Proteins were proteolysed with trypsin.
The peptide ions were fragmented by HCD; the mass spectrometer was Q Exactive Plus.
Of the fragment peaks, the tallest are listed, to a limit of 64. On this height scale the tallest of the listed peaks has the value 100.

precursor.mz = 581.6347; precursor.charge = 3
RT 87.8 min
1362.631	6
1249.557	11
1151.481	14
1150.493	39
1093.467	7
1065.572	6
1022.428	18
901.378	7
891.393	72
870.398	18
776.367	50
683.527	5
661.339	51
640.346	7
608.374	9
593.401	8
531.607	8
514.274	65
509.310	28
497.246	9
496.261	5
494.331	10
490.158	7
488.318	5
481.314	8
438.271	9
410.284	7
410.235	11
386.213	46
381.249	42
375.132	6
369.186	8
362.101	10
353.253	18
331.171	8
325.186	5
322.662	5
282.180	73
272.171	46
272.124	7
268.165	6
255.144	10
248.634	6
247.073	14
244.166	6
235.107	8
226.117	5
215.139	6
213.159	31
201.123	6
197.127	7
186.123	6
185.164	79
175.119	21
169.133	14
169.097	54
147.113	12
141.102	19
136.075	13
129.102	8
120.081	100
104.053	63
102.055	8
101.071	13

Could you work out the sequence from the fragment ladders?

The precursor sits at m/z 581.6347 with charge 3+, so the neutral mass is 1741.882 Da.

Reading from the C-terminal end, the y series starts at water plus a proton (19.018):
y1 175.119: +156.101 = R
y2 272.171: +97.052 = P
y3 386.213: +114.042 = N
y4 514.274: +128.061 = Q
y5 661.339: +147.065 = F
y6 776.367: +115.028 = D
y7 891.393: +115.026 = D
y8 1022.428: +131.035 = M
y9 1093.467: +71.039 = A
y10 1150.493: +57.026 = G
y11 1249.557: +99.064 = V
y12 1362.631: +113.074 = L/I
Last y -> MH+ (whole peptide): 380.26 = a gap of unknown composition

b-ion ladder, read starting at the N-terminus, from a single proton (1.007):
b2 213.159: +212.152 = possibly L/I + V
b4 381.249: +168.090 = possibly A + P
b5 494.331: +113.082 = L/I
b6 593.401: +99.070 = V

From these steps alone: [gap 212.152][gap 168.090]LVGAMDDFQNPR. Any L could be I.

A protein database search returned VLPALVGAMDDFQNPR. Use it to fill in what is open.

VL weighs 212.152, for the gap of 212.152.
PA weighs 168.090, for the gap of 168.090.
Its calculated mass is 1741.882 Da, and the precursor gives 1741.882.

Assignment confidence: 99%
Ions assigned: 120.081 imm F; 185.164 a2; 282.180 internal LPA; 891.393 y7; 514.274 y4; 104.053 imm M; 169.097 internal PA; 661.339 y5; 776.367 y6; 272.171 y2; 386.213 y3; 381.249 b4; 1150.493 y10; 213.159 b2; 509.310 internal PALVGA; 175.119 y1; 141.102 internal PA-28; 1022.428 y8; 353.253 a4; 247.073 internal MD; 101.071 imm Q; 1249.557 y11; 362.101 internal MDD; 255.144 y2-17; 494.331 b5; 497.246 y4-17; 438.271 internal PALVG; 331.171 y5^2; 593.401 b6; 369.186 y3-17; 1093.467 y9; 375.132 internal GAMD; 1362.631 y12; 322.662 y5-17^2; 496.261 y4-18